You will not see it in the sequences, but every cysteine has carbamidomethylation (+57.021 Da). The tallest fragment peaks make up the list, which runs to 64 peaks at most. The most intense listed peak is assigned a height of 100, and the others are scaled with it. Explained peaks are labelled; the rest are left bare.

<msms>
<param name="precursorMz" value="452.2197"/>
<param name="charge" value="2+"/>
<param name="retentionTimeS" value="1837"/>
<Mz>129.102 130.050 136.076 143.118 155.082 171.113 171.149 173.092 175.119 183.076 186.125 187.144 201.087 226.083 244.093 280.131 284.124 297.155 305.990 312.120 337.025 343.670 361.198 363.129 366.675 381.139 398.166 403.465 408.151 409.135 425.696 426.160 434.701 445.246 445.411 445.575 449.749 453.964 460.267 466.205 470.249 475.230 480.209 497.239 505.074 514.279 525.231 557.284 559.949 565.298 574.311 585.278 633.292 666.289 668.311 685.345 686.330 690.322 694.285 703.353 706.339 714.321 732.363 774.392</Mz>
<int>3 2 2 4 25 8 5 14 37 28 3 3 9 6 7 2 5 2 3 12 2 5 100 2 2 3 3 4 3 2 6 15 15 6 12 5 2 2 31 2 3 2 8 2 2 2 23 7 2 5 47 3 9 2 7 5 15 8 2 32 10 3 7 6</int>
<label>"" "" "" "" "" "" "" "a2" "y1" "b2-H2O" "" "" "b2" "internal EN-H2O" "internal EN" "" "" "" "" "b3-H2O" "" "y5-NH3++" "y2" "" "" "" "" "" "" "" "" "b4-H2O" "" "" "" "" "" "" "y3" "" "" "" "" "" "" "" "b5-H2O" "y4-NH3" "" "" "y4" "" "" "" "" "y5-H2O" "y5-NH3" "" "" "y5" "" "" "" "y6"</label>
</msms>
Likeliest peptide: EAENVWR [near certain, 99%]
Modifications: none; Elemental formula: C39H58N12O13; Calculated mass: 902.4246 Da; Error: +0.2 ppm; Intensity explained: 65%; Bonds covered: 6 of 6; Species: Homo sapiens; Precursor neutral mass: 902.425 Da; Stretches of unproven order: none

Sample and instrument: Origin (species): Homo sapiens. Enzymatic digestion was performed using trypsin. Fragmentation used: HCD.